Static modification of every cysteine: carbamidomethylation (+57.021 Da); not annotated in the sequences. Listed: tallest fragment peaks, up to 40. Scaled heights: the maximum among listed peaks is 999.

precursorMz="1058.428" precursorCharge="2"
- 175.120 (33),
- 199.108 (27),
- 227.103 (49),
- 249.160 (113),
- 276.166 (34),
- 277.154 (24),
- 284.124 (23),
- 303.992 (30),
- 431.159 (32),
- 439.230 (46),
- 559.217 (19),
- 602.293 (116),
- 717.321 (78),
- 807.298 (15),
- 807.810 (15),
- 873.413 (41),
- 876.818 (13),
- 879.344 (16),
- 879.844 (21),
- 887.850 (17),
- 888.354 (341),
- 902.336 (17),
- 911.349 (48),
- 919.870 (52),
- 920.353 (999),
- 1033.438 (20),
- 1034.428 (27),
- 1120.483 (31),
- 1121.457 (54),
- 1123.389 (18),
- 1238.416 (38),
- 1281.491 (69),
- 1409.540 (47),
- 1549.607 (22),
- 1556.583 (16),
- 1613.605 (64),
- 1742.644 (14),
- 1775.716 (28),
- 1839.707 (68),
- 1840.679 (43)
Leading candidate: unknown
Precursor neutral mass: 2114.841 Da

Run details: The sample comes from Danio rerio. Sample details: material: photoreceptor outer segments (retina); genotype: wild type sibling; time: adult, 5 months; extract: sucrose gradient enriched outer segments. Digestion was done with trypsin. Peptides were fragmented with HCD and the spectra were recorded on Q Exactive HF.